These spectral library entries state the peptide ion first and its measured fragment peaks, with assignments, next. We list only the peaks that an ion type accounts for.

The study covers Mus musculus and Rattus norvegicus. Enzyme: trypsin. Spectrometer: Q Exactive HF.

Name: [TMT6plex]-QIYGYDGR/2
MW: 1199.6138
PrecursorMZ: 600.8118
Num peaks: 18
112.086 61 Imm-R-NH3
136.075 386 Imm-Y
158.091 297 y1-NH3
175.118 276 y1
215.112 68 y2-NH3
230.169 999 whole tag
232.139 969 y2
330.231 205 a1
358.226 538 b1
443.313 51 a2
471.310 165 b2
592.298 60 prec-NH3++
634.370 53 b3
691.393 144 b4
730.313 46 y6
843.393 132 y7
854.454 51 b5
969.484 475 b6
Estimated confidence: 0.99

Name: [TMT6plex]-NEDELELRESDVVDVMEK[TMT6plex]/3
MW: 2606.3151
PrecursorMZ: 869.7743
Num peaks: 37
112.086 47 Imm-R-NH3
215.137 125 int EL-CO
217.080 44 int ES
227.065 41 int ED-H2O
230.169 999 whole tag
243.133 52 int EL
245.075 156 int ED
253.164 110 y2++
314.168 54 int DVV
316.217 58 a1
344.212 197 b1
376.273 402 y1
445.258 122 a2
473.254 114 b2
505.318 203 y2
588.278 711 b3
636.355 154 y3
689.326 181 a4
717.320 372 b4
735.423 432 y4
780.368 680 b11++
802.410 45 a5
824.937 322 y12++
829.905 45 b12++
830.403 195 b5
850.447 155 y5
864.102 184 prec-NH3+++
936.950 545 b14++
946.002 53 y14++
949.523 44 y6
959.447 293 b6
986.485 57 b15++
1010.523 132 y15++
1048.586 274 y7
1052.010 51 b16++
1068.036 60 y16++
1116.524 50 b17++
Estimated confidence: 0.99

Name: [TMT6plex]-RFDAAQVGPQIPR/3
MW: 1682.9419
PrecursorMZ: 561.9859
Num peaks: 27
112.086 107 Imm-R-NH3
120.080 272 Imm-F
155.081 105 int GP
158.091 163 y1-NH3
175.118 443 y1
193.638 49 b1++
226.117 147 int PQ
230.169 999 whole tag
255.143 207 y2-NH3
272.170 132 y2
283.139 91 int GPQ
305.685 49 y5++
324.685 657 b3++
395.722 120 b5++
459.751 220 b6++
509.286 87 b7++
513.313 80 y4
537.795 109 b8++
556.312 116 prec-NH3+++
610.362 153 y5
631.337 241 b3-NH3
648.363 122 b3
650.352 119 b10++
667.384 307 y6
702.371 143 b4-NH3
766.450 105 y7
790.434 115 b5
Estimated confidence: 0.99

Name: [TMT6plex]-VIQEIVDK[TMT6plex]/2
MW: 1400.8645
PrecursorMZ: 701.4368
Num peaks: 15
230.169 999 whole tag
301.242 186 a1
329.236 311 b1
376.273 331 y1
442.320 118 b2
491.301 68 y2
570.380 105 b3
590.365 33 y3
699.420 111 b4
703.452 60 y4
832.490 33 y5
911.569 31 b6
960.550 73 y6
1026.599 103 b7
1073.634 124 y7
Estimated confidence: 0.99

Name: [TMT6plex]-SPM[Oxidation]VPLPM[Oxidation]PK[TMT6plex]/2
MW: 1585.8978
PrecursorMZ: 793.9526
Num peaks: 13
230.169 783 whole tag
289.205 161 a1
317.200 307 b1
376.273 53 y1
473.325 418 y2
497.289 56 b3-CH4SO
596.357 116 b4-CH4SO
653.415 128 y4-CH4SO
660.361 132 b4
717.414 118 y4
761.953 999 prec-CH4SO++
863.551 88 y6-CH4SO
927.548 102 y6
Estimated confidence: 0.99

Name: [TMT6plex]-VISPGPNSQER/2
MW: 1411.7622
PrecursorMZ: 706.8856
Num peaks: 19
155.081 39 int PG
158.091 79 y1-NH3
175.118 199 y1
212.102 115 int PN
216.096 36 int SQ
230.169 999 whole tag
269.122 81 int GPN
299.133 40 int PNS
301.241 335 a1
329.236 529 b1
366.175 39 int PGPN
414.325 44 a2
442.320 275 b2
529.351 264 b3
683.423 176 b5
697.879 115 prec-H2O++
884.418 189 y8
971.446 254 y9
1084.531 201 y10
Estimated confidence: 0.99